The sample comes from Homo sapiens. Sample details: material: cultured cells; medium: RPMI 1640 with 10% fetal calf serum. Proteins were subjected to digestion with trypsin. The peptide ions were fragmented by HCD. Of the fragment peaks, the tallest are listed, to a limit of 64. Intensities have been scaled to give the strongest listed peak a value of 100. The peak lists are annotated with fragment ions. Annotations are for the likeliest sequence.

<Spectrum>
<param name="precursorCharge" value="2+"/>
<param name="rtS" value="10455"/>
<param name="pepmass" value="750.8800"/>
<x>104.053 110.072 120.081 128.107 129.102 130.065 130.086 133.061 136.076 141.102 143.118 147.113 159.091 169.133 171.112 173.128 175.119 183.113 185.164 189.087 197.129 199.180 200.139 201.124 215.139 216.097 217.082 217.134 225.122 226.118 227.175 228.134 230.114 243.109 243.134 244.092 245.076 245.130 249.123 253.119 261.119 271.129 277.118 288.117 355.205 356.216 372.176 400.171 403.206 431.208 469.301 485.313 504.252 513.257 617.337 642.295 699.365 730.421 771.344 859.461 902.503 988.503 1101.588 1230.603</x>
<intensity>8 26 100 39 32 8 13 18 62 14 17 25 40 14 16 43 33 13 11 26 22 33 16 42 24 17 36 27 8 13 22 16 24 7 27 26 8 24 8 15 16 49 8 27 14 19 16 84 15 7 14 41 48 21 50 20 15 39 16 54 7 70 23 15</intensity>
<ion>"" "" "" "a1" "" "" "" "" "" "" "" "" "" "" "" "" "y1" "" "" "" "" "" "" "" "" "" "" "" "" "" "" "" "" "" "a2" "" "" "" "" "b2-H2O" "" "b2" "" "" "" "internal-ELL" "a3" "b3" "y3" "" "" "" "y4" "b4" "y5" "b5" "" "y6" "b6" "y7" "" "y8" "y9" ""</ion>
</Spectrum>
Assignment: [+42.0106]-LDELEELLTNNR
Conf.: 0.99
Formula: C63H105N17O25
Calculated mass: 1499.7468 Da
Precursor mass error: -0.9 ppm
Share of listed intensity explained: 38%
Source protein: NADH dehydrogenase [ubiquinone] iron-sulfur protein 2, mitochondrial (NDUFS2, O75306)
Position in protein: 255-266
Neutral mass: 1499.745 Da
Stretches of unproven order: L1-D2